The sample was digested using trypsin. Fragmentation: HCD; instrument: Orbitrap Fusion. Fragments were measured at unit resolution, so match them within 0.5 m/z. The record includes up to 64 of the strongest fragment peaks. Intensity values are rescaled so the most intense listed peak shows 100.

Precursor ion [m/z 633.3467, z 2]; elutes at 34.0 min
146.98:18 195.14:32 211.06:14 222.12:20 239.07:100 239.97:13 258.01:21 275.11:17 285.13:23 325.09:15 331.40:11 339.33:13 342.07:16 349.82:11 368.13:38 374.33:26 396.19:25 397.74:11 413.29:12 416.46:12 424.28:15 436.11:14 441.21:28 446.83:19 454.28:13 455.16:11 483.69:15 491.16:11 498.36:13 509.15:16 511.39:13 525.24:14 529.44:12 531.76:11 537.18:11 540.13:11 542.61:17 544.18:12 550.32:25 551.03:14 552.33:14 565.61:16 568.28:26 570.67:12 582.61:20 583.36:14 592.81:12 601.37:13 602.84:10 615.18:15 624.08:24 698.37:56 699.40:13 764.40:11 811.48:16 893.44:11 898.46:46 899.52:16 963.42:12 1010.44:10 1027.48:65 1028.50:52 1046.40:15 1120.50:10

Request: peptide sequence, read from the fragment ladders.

Neutral precursor mass: 1264.679 Da, from m/z 633.3467 at charge 2+.

From a start of water plus a proton (19.018), the y ions read from the C-terminal end:
y1 146.98: +127.96 = K/Q
y2 275.11: +128.13 = K/Q
y3 374.33: +99.22 = V
y5 601.37: +227.04 = a gap that may be A + R, or K/Q + V, or L/I + N (this step gives no order)
y6 698.37: +97.00 = P
y7 811.48: +113.11 = L/I
y8 898.46: +86.98 = S
y9 1027.48: +129.02 = E
Going from the last y ion to the whole peptide (MH+): 238.21 = a gap that may be H + T (this step gives no order)

b ladder as read from the N-terminus, with a proton (1.007) as the base:
b2 239.07: +238.06 = a gap that may be H + T (this step gives no order)
b3 368.13: +129.06 = E
b4 455.16: +87.03 = S
b5 568.28: +113.12 = L/I
b7 764.40: +196.12 = a gap that may be P + V (this step gives no order)

Between the cleavages of b 764.40 and y 601.37, by the precursor mass: 99.08 = V
Between the cleavages of b 764.40 and y 374.33, by the precursor mass: 127.96 = K/Q

Sequence with mass gaps: [gap 238.06]ESLPV(K/Q)V(K/Q)(K/Q). L is written for L/I.

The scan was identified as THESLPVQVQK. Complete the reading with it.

The gap of 238.06 is TH, calculated 238.107.
Peptide mass: 1264.678 Da (calculated).

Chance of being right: 99%
Annotated peaks:
y1: 146.98
a2: 211.06
b2: 239.07
y2: 275.11
y6²⁺: 349.82
b3: 368.13
y3: 374.33
b4: 455.16
b5-H2O: 550.32
b5: 568.28
y5: 601.37
y6: 698.37
y6 isotope: 699.40
b7: 764.40
y7: 811.48
y8: 898.46
y8 isotope: 899.52
y9: 1027.48
y9 isotope: 1028.50